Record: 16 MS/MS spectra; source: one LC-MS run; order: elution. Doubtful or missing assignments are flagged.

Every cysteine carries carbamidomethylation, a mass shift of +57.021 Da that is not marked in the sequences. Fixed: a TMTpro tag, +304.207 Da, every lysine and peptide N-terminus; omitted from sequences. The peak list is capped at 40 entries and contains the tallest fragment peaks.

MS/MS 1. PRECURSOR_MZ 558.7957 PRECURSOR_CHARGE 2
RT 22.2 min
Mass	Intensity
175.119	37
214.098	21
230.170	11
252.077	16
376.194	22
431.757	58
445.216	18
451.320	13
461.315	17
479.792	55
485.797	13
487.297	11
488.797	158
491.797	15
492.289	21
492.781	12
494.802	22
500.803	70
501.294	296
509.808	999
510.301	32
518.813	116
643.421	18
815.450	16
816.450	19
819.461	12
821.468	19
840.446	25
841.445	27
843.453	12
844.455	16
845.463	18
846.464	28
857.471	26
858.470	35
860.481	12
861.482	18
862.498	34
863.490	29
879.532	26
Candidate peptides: {"RLS(ph)GGSR": "95%"}
Modified residues: phosphorylation on S3 | Backbone bonds with an ion: 3 of 6 | Source protein: CRK SH3-binding GNRP (Rapgef1, Q3UHC1) | Protein positions: 348-354 | Stretches of unproven order: L2-S3, G4-S6
Labelled peaks: 509.81 is prec-H3PO4++, 175.12 is y1, 376.19 is y4, 643.42 is b3-H3PO4, 445.22 is y5-H3PO4, 461.32 is b1

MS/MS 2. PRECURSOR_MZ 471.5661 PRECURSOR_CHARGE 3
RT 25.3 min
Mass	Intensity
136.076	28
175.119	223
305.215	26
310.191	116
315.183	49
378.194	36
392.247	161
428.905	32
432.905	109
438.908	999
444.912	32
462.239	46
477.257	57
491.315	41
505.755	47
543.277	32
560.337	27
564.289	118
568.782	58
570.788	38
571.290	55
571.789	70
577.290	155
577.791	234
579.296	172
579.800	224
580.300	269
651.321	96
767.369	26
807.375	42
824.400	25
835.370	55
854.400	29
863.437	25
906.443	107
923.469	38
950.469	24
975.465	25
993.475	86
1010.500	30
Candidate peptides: {"SVS(ph)SSSYRR": "95%"}
Modified residues: phosphorylation on S3 | Backbone bonds with an ion: 4 of 8 | Source protein: Vimentin (Vim, P20152) | Protein positions: 5-13 | Stretches of unproven order: S4-R8
Labelled peaks: 438.91 is prec-H3PO4+++, 175.12 is y1, 392.25 is b1, 564.29 is y4-NH3, 651.32 is y5-NH3, 477.26 is y3-NH3, 462.24 is y8-H3PO4++, 491.32 is b2, 923.47 is y8-H3PO4, 378.19 is y6++, 136.08 is Y immonium, 560.34 is b3-H3PO4, 305.22 is intact tag, 824.40 is y7-H3PO4

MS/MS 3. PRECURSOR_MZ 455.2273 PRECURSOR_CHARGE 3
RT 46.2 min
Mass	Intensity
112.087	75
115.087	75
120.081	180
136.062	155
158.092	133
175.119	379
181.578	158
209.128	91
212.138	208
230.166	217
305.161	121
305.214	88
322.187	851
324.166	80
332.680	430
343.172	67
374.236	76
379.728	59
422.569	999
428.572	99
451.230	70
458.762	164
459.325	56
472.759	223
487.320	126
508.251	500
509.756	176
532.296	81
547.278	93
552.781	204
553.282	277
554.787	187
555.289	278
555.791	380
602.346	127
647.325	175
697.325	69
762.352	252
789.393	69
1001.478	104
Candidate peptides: {"S(ph)LDRGEFR": "99%"}
Modified residues: phosphorylation on S1 | Backbone bonds with an ion: 5 of 7 | Source protein: Unconventional myosin-Ic (Myo1c, Q9WTI7) | Protein positions: 536-543 | Stretches of unproven order: S1-D3
Labelled peaks: 422.57 is prec-H3PO4+++, 322.19 is y2, 508.25 is y4, 332.68 is y5++, 175.12 is y1, 762.35 is y6-NH3, 472.76 is b6-H3PO4++, 120.08 is F immonium, 647.33 is y5-NH3, 158.09 is y1-NH3, 602.35 is b3-H3PO4, 487.32 is b2-H3PO4, 305.16 is y2-NH3, 305.21 is intact tag, 324.17 is y5-NH3++, 112.09 is R-NH3 immonium, 451.23 is y3, 343.17 is int(RGE), 379.73 is b4-H3PO4++

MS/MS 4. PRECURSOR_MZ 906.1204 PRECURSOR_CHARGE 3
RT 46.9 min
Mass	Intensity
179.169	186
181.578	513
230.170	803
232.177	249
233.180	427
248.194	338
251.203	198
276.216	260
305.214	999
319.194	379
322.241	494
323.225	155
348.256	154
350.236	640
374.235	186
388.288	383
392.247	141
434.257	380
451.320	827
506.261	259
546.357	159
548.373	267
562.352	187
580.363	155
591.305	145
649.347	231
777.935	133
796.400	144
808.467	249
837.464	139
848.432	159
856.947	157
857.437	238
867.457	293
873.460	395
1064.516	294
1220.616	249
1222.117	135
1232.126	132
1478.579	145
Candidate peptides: {"EGGTVGSGDSS(ph)EKGEAEK": "55%", "EGGTVGSGDS(ph)SEKGEAEK": "30%"}
Positional isomers that this scan does not fully resolve.
Source protein: HIRA-interacting protein 3 (Hirip3, Q8BLH7) | Protein positions: 304-321
Labelled peaks for the first candidate: 305.21 is intact tag, 451.32 is y1, 873.46 is prec-H3PO4+++, 434.26 is b1, 1064.52 is b9, 649.35 is b4, 562.35 is y2-H2O, 580.36 is y2, 837.46 is y5, 777.94 is y9-H3PO4++

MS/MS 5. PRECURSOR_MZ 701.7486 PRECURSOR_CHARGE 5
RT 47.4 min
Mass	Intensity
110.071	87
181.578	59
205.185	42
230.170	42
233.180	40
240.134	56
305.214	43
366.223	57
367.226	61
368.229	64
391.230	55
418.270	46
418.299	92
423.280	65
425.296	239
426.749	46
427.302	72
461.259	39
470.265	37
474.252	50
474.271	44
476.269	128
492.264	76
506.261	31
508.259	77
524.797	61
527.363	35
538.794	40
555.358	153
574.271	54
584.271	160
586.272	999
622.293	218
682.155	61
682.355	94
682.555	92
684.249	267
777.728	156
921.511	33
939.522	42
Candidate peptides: {"IHPEASHPAAIQQDS(ph)CEEREVREK": "90%"}
Modified residues: phosphorylation on S15 | Backbone bonds with an ion: 7 of 23 | Source protein: Protein Niban 1 (Niban1, Q3UW53) | Protein positions: 741-764 | Stretches of unproven order: P3-E4, P8-E20, V21-K24
Labelled peaks: 555.36 is b2, 682.36 is prec-H3PO4^5 isotope, 418.30 is b1, 682.56 is prec-H3PO4^5 2nd isotope, 110.07 is H immonium, 682.16 is prec-H3PO4^5, 391.23 is b4++, 418.27 is y4++, 426.75 is b5++, 305.21 is intact tag, 939.52 is b6, 538.79 is b7++, 461.26 is b6-H2O++, 470.27 is b6++, 527.36 is a2, 921.51 is b6-H2O

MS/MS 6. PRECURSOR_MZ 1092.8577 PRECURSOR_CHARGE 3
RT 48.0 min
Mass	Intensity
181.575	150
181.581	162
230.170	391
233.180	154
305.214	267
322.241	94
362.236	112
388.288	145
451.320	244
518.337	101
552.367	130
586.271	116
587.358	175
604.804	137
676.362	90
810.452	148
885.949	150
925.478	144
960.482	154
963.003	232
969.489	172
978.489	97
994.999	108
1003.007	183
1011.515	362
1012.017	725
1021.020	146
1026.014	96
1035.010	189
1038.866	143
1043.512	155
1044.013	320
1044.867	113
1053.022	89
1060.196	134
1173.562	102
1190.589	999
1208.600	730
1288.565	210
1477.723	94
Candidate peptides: {"GRS(ph)CTQVDPEM(ox)EEKDEETK": "90%", "GRSCT(ph)QVDPEM(ox)EEKDEETK": "10%"}
Positional isomers that this scan does not fully resolve.
Modified residues: phosphorylation on S3 and oxidation on M11 | Backbone bonds with an ion: 7 of 18 | Source protein: Fibronectin type-III domain-containing protein 3A (Fndc3a, Q8BX90) | Protein positions: 242-260 | Stretches of unproven order: S3-D8, P9-K14
Labelled peaks for the first candidate: 1190.59 is b8-H3PO4, 1044.01 is y12-H2O++ isotope, 305.21 is intact tag, 451.32 is y1, 963.00 is y11-CH4SO++, 1288.57 is b8, 587.36 is b3-H3PO4, 1043.51 is y12-H2O++, 810.45 is y4, 925.48 is y5, 1060.20 is prec-H3PO4+++, 552.37 is y2, 362.24 is b1, 995.00 is y11++, 518.34 is b2

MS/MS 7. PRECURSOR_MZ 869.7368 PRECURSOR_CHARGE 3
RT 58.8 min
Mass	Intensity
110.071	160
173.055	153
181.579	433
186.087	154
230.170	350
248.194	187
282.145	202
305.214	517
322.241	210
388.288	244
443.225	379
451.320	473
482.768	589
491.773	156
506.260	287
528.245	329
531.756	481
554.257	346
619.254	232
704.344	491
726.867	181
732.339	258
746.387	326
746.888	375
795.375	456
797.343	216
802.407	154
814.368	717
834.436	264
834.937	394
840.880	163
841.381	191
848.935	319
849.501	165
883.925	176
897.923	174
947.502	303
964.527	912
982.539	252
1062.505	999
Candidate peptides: {"RRYS(ph)DPPTYCLPPSSGQANG": "60%", "anything else": "40%"}
Labelled peaks: 1062.51 is b5, 964.53 is b5-H3PO4, 814.37 is y9, 482.77 is b5-H3PO4++, 305.21 is intact tag, 531.76 is b5++, 554.26 is int(PPSSGQ), 528.25 is int(PSSGQA), 732.34 is int(PPTYCL), 619.25 is int(PPTYC), 797.34 is y9-NH3, 282.15 is int(PPS), 841.38 is b10++ isotope, 849.50 is b4-H3PO4, 840.88 is b10++, 173.06 is y2-NH3

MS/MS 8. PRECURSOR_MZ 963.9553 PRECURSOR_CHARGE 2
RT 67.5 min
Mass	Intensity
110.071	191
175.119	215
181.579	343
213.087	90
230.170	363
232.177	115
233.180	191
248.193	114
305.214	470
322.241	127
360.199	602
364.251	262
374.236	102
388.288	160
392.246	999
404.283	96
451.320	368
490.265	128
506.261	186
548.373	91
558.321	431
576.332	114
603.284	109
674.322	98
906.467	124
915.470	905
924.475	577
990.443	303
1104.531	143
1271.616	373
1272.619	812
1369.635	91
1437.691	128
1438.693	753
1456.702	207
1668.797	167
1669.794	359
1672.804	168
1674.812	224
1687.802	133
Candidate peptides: {"SPS(ph)PAIGCVAGADANR": "90%"}
Modified residues: phosphorylation on S3 | Backbone bonds with an ion: 7 of 15 | Source protein: Hyccin (Hycc1, Q6P9N1) | Protein positions: 465-480 | Stretches of unproven order: P2-S3, P4-I6, G7-V9, G11-D13, A14-N15
Labelled peaks: 392.25 is b1, 360.20 is y3, 305.21 is intact tag, 558.32 is b3-H3PO4, 1271.62 is y13, 990.44 is y10, 364.25 is a1, 175.12 is y1, 1437.69 is y15-H3PO4, 603.28 is y6, 674.32 is y7

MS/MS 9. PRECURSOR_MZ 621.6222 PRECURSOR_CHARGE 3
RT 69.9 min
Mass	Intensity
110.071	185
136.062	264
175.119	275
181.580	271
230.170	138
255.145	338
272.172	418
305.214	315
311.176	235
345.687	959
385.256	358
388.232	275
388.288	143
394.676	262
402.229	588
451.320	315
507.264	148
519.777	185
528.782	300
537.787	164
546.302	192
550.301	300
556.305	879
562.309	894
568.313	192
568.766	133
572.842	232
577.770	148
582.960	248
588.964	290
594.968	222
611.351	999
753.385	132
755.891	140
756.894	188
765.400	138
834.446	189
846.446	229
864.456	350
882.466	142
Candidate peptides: {"CRS(ph)LPSS(ph)PELPR": "90%", "CRS(ph)LPS(ph)SPELPR": "5%"}
Positional isomers that this scan does not fully resolve.
Modified residues: phosphorylation on S3 and phosphorylation on S7 | Backbone bonds with an ion: 6 of 11 | Source protein: Dual specificity testis-specific protein kinase 1 (Tesk1, O70146) | Protein positions: 437-448 | Stretches of unproven order: C1-R2, L4-S7, P8-E9
Labelled peaks for the first candidate: 611.35 is y5, 345.69 is b3-H3PO4++, 402.23 is b4-H3PO4++, 272.17 is y2, 385.26 is y3, 864.46 is y8-H3PO4, 255.15 is y2-NH3, 305.21 is intact tag, 588.96 is prec-H3PO4+++, 175.12 is y1, 394.68 is b3++, 311.18 is b2++, 577.77 is b7-H3PO4++

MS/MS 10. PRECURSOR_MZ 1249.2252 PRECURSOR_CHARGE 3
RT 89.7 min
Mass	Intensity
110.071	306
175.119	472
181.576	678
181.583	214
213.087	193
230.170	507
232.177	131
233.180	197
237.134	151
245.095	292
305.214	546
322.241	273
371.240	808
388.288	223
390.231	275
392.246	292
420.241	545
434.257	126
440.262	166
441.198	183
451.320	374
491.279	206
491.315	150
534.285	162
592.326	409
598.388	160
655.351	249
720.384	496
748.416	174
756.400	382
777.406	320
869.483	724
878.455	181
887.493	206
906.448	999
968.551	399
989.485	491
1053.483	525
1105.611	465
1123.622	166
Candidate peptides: {"DATQGEM(ox)PM(ox)TTEPDLDNCTVHVLTSQS(ph)PVR": "95%"}
Modified residues: oxidation on M7, oxidation on M9 and phosphorylation on S27 | Backbone bonds with an ion: 9 of 29 | Source protein: Piezo-type mechanosensitive ion channel component 1 (Piezo1, E2JF22) | Protein positions: 373-402 | Stretches of unproven order: P8-S27, P28-V29
Labelled peaks: 906.45 is b6, 371.24 is y3, 869.48 is y8-H3PO4, 305.21 is intact tag, 420.24 is b1, 1053.48 is b7, 720.38 is b4, 989.49 is b7-CH4SO, 175.12 is y1, 1105.61 is y10-H3PO4, 592.33 is b3, 968.55 is y9-H3PO4, 756.40 is y7-H3PO4, 777.41 is b5, 110.07 is H immonium, 245.10 is int(M(ox)P), 392.25 is a1, 655.35 is y6-H3PO4, 491.28 is b2, 213.09 is int(PD), 441.20 is int(PDLD), 878.46 is a6, 440.26 is y4-H3PO4, 237.13 is int(VH)

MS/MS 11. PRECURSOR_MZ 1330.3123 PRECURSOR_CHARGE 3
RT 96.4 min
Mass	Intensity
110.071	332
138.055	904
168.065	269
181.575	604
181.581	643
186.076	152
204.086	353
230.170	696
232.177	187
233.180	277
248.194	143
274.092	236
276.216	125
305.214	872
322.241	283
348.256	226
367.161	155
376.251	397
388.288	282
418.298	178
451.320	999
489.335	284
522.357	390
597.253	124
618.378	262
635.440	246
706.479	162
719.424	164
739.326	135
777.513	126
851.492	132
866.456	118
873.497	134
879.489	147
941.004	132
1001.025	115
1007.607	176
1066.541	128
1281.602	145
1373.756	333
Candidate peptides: {"ALETM(ox)AEQTTDVVHS(ph)PSTDTTPGPDTEAALAK": "45%", "ALETM(ox)AEQTTDVVHSPSTDTT(ph)PGPDTEAALAK": "15%", "ALETM(ox)AEQT(ph)TDVVHSPSTDTTPGPDTEAALAK": "10%", "ALETM(ox)AEQTTDVVHSPS(ph)TDTTPGPDTEAALAK": "10%", "anything else": "20%"}
Positional isomers that this scan does not fully resolve.
Labelled peaks for the first candidate: 451.32 is y1, 305.21 is intact tag, 376.25 is b1, 522.36 is y2, 1373.76 is y11, 110.07 is H immonium, 489.34 is b2, 618.38 is b3, 635.44 is y3, 348.26 is a1, 1007.61 is y7, 719.42 is b4, 706.48 is y4, 367.16 is int(PGPD), 873.50 is b6-CH4SO, 1066.54 is b7, 777.51 is y5, 597.25 is int(PGPDTE), 866.46 is b5

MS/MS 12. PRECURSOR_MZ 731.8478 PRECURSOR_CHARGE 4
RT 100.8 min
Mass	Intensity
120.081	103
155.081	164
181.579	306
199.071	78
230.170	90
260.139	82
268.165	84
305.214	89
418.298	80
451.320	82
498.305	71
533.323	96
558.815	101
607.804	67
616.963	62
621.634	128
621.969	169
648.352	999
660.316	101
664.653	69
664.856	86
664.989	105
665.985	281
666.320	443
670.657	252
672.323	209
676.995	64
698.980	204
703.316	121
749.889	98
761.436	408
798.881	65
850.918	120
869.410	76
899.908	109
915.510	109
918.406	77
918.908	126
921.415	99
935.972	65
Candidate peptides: {"IDDIPGLSDTS(ph)PDLSSRSSS(ph)RVR": "15%", "IDDIPGLSDTS(ph)PDLSSRS(ph)SSRVR": "15%", "IDDIPGLSDTS(ph)PDLSSRSS(ph)SRVR": "15%", "IDDIPGLSDTS(ph)PDLS(ph)SRSSSRVR": "15%", "anything else": "40%"}
Positional isomers that this scan does not fully resolve.
Labelled peaks for the first candidate: 648.35 is b3, 761.44 is b4, 155.08 is int(PG), 899.91 is y16-H3PO4++, 915.51 is b6, 558.82 is y10-H3PO4++, 533.32 is b2, 305.21 is intact tag, 664.86 is y12-H3PO4++, 268.17 is int(IPG), 418.30 is b1, 607.80 is y10++, 798.88 is y14-H3PO4++

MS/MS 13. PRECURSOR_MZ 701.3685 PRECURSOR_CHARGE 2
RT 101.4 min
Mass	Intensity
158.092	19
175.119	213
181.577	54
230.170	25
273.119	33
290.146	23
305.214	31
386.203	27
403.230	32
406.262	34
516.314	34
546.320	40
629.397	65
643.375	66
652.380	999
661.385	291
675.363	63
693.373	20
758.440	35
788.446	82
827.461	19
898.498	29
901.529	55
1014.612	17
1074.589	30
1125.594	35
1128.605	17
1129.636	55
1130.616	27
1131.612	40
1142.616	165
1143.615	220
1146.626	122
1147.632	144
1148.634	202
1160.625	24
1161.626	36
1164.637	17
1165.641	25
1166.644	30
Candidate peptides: {"TAS(ph)ELLLDR": "99%"}
Modified residues: phosphorylation on S3 | Backbone bonds with an ion: 7 of 8 | Stretches of unproven order: A2-S3
Labelled peaks: 652.38 is prec-H3PO4++, 175.12 is y1, 788.45 is b5-H3PO4, 629.40 is y5, 675.36 is b4-H3PO4, 1129.64 is b8-H3PO4, 901.53 is b6-H3PO4, 546.32 is b3-H3PO4, 758.44 is y6, 516.31 is y4, 406.26 is b1, 273.12 is y2-NH3, 403.23 is y3, 305.21 is intact tag, 898.50 is y8-H3PO4, 386.20 is y3-NH3, 290.15 is y2, 158.09 is y1-NH3, 827.46 is y7-H3PO4, 1014.61 is b7-H3PO4

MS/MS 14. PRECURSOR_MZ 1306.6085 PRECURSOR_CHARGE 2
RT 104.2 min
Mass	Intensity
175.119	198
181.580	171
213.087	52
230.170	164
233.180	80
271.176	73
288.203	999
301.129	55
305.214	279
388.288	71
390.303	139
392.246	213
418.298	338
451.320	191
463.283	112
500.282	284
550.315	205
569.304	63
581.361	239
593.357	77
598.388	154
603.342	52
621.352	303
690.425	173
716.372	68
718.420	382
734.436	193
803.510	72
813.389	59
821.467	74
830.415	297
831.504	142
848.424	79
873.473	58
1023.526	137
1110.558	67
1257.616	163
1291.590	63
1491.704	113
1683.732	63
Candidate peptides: {"SASAISSDSISTSADNFS(ph)PDLR": "99%"}
Modified residues: phosphorylation on S18 | Backbone bonds with an ion: 11 of 21 | Source protein: Phosphatidylinositol-3,5-bisphosphate 3-phosphatase MTMR2 (Mtmr2, Q9Z2D1) | Protein positions: 41-62 | Stretches of unproven order: S7-D8, I10-S18, P19-D20
Labelled peaks: 288.20 is y2, 621.35 is b4, 830.42 is y7-H3PO4, 500.28 is y4, 305.21 is intact tag, 392.25 is b1, 550.32 is b3, 175.12 is y1, 734.44 is b5, 1257.62 is prec-H3PO4++, 1023.53 is b8, 1491.70 is y14-H3PO4, 463.28 is b2, 593.36 is a4, 821.47 is b6, 271.18 is y2-NH3, 716.37 is y6-H3PO4, 1110.56 is b9, 1291.59 is y12-H3PO4, 569.30 is y5-H3PO4, 213.09 is int(PD), 603.34 is b4-H2O

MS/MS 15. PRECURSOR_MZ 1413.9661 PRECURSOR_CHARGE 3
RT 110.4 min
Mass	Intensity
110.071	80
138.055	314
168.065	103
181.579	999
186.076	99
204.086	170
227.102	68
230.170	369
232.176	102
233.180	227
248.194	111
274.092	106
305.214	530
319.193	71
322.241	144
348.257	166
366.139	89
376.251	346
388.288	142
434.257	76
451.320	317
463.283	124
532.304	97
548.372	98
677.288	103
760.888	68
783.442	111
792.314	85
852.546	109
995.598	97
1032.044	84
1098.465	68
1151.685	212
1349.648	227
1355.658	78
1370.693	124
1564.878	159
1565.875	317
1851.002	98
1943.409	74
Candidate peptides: {"ASS(ph)TGTESS(ph)DDFEERDPDLGDGIENGVGSPFRK": "15%", "ASS(ph)TGTES(ph)SDDFEERDPDLGDGIENGVGSPFRK": "15%", "ASS(ph)TGT(ph)ESSDDFEERDPDLGDGIENGVGSPFRK": "10%", "ASS(ph)T(ph)GTESSDDFEERDPDLGDGIENGVGSPFRK": "10%", "anything else": "50%"}
Positional isomers that this scan does not fully resolve.
Labelled peaks for the first candidate: 305.21 is intact tag, 376.25 is b1, 451.32 is y1, 1151.69 is y8, 348.26 is a1, 1564.88 is y12, 463.28 is b2, 532.30 is b3-H3PO4, 995.60 is y6

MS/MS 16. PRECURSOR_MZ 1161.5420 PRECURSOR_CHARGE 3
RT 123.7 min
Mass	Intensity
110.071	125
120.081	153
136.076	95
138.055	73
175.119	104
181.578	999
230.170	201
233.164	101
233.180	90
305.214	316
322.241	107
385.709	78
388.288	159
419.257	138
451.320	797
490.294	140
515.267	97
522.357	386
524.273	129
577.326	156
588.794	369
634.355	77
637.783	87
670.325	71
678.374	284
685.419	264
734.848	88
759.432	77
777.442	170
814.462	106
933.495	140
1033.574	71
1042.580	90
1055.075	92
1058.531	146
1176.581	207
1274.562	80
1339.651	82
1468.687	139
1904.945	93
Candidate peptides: {"NASTVSS(ph)NEYEFIELNNQDEEYAK": "50%", "NASTVS(ph)SNEYEFIELNNQDEEYAK": "50%"}
Positional isomers that this scan does not fully resolve.
Source protein: Zinc finger CCCH-type antiviral protein 1 (Zc3hav1, Q3UPF5) | Protein positions: 809-832
Labelled peaks for the first candidate: 451.32 is y1, 522.36 is y2, 305.21 is intact tag, 678.37 is b4, 685.42 is y3, 1176.58 is b9-H3PO4, 777.44 is b5, 577.33 is b3, 120.08 is F immonium, 1058.53 is y6, 490.29 is b2, 933.50 is b7-H3PO4, 1468.69 is b11-H3PO4, 419.26 is b1, 814.46 is y4, 136.08 is Y immonium, 1339.65 is b10-H3PO4, 1274.56 is b9, 759.43 is b5-H2O

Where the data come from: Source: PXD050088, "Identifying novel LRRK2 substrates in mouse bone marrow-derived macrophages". Source species: Mus musculus. The study asks how the Parkinson's disease-linked LRRK2 G2019S variant, and a kinase-dead D1994A mutant, change LRRK2 substrate phosphorylation in mouse bone marrow-derived macrophages after lysosomal damage. Wild-type and mutant macrophages, untreated or treated with LLOMe, were compared by TMTpro 16-plex proteomics and phosphoproteomics with four replicates per condition. Conditions of this sample: material: bone marrow-derived macrophages. Digestion of the proteins employed trypsin. The fragmentation method was HCD, and the measurements were made on Orbitrap Eclipse.